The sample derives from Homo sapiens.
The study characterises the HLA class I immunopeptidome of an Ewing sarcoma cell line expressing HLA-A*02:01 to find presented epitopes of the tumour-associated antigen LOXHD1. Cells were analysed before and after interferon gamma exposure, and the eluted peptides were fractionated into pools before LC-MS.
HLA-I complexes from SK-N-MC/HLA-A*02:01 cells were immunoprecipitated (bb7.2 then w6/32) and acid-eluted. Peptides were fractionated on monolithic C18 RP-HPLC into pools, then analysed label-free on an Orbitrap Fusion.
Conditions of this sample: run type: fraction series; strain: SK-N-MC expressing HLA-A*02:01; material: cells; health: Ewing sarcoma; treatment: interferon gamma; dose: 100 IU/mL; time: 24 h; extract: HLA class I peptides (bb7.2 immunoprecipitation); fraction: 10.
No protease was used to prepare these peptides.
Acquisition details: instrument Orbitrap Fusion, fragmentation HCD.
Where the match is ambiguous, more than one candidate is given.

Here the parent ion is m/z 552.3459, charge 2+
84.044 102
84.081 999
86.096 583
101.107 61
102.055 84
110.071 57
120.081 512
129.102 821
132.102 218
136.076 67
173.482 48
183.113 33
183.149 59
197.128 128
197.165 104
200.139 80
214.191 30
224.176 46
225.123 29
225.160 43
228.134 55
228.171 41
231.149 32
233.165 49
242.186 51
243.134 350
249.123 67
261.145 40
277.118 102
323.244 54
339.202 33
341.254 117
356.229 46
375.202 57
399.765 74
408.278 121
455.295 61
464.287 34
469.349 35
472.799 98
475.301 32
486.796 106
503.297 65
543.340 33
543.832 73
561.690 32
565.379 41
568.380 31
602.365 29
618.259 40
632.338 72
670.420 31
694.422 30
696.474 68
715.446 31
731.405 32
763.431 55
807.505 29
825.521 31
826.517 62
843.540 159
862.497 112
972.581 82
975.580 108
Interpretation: KLVKNLFEL (confidence 99%)
PTMs: none; Elemental formula: C53H90N12O13; Mass error: +2.0 ppm; Intensity explained: 69%; Bond coverage: 7 of 8; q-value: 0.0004; Protein: Vacuolar protein sorting-associated protein 4A (VPS4A, Q9UN37); Protein's organism: Homo sapiens; Precursor neutral mass: 1102.677 Da
Marked peaks:
84.044 → imm. E-H2O
84.081 → imm. K-NH3
86.096 → imm. L/I
101.107 → a(1)
102.055 → imm. E
120.081 → imm. F
132.102 → y(1)
200.139 → NL-CO internal
214.191 → a(2)
224.176 → b(2)-H2O
225.160 → b(2)-NH3
228.134 → NL internal
228.171 → VK internal
242.186 → b(2)
243.134 → y(2)-H2O
249.123 → FE-CO internal
261.145 → y(2)
277.118 → FE internal
323.244 → b(3)-H2O
341.254 → b(3)
356.229 → KNL internal
375.202 → NLF internal
455.295 → LVKN internal
469.349 → b(4)
486.796 → b(8)^2
503.297 → KNLF internal
543.340 → parent-H2O^2
543.832 → parent-NH3^2
565.379 → b(5)-H2O
696.474 → b(6)
763.431 → y(6)
825.521 → b(7)-H2O
826.517 → b(7)-NH3
843.540 → b(7)
862.497 → y(7)
972.581 → b(8)
975.580 → y(8)